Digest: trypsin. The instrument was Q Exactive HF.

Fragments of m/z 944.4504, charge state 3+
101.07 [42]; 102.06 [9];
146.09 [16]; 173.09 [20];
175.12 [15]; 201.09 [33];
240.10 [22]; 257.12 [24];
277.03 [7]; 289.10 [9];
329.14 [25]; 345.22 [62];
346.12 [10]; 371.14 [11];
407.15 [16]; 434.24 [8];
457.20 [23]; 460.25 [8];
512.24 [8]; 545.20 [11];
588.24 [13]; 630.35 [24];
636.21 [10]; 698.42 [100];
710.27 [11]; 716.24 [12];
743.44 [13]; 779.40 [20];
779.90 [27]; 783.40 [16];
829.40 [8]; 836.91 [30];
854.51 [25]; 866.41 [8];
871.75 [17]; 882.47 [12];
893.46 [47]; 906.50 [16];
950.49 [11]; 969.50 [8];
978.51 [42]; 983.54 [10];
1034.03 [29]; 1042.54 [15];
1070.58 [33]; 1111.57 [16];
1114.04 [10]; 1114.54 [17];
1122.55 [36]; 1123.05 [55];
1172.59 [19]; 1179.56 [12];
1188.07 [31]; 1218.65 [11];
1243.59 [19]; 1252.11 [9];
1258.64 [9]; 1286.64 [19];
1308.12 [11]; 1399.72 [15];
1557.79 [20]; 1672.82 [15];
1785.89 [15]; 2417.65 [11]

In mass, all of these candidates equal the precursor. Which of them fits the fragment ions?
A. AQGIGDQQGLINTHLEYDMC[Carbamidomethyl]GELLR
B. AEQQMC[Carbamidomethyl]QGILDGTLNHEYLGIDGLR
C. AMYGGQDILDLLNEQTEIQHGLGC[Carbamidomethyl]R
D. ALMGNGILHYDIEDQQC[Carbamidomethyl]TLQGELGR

The answer is B, AEQQMC[Carbamidomethyl]QGILDGTLNHEYLGIDGLR.

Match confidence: 0.99
Fragment ions:
- 101.07: Imm-Q
- 102.06: Imm-E
- 173.09: a2
- 175.12: y1
- 201.09: b2
- 257.12: int. QQ
- 289.10: int. C[Carbamidomethyl]Q
- 329.14: b3
- 345.22: y3
- 346.12: int. C[Carbamidomethyl]QG
- 457.20: b4
- 460.25: y4
- 588.24: b5
- 630.35: y6
- 743.44: y7
- 779.40: y14++
- 779.90: y14++ isotope
- 836.91: y15++
- 893.46: y16++
- 906.50: y8
- 969.50: y18-H2O++
- 978.51: y18++
- 1034.03: y19-NH3++
- 1042.54: y19++
- 1114.04: y20-NH3++
- 1114.54: y20-NH3++ isotope
- 1122.55: y20++
- 1123.05: y20++ isotope
- 1172.59: y10
- 1179.56: y21-NH3++
- 1188.07: y21++
- 1243.59: y22-NH3++
- 1252.11: y22++
- 1286.64: y11
- 1399.72: y12
- 1557.79: y14
- 1672.82: y15
- 1785.89: y16